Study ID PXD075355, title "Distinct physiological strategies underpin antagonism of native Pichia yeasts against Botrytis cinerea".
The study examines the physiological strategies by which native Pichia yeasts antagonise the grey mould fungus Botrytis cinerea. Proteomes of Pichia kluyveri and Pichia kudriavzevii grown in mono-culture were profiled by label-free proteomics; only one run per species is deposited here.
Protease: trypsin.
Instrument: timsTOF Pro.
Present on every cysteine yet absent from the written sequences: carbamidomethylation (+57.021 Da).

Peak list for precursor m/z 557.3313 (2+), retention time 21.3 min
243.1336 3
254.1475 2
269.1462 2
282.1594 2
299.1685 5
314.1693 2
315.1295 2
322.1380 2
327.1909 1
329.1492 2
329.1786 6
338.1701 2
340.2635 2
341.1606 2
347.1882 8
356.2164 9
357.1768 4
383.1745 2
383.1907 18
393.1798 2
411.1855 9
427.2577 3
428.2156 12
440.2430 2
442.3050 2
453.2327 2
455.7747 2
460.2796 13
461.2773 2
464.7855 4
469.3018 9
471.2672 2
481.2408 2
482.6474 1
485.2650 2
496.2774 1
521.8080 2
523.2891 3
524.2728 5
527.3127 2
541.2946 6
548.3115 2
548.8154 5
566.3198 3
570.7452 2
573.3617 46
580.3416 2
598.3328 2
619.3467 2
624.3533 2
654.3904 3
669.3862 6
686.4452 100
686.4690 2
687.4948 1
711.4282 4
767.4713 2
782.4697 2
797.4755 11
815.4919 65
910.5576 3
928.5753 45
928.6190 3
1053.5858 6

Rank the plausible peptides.
ANLEIIIEAK - very high, 99%

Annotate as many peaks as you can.
243.1336 → int. LE
299.1685 → b3
314.1693 → int. IEA
329.1786 → y3-H2O
347.1882 → y3
356.2164 → int. LEI
357.1768 → int. NLE
411.1855 → b4-NH3
427.2577 → int. IIEA
428.2156 → b4
460.2796 → y4
464.7855 → y8++
469.3018 → int. LEII
521.8080 → y9++
523.2891 → b5-H2O
524.2728 → b5-NH3
541.2946 → b5
548.8154 → parent-NH3++
573.3617 → y5
654.3904 → b6
686.4452 → y6
767.4713 → b7
797.4755 → y7-H2O
815.4919 → y7
910.5576 → y8-H2O
928.5753 → y8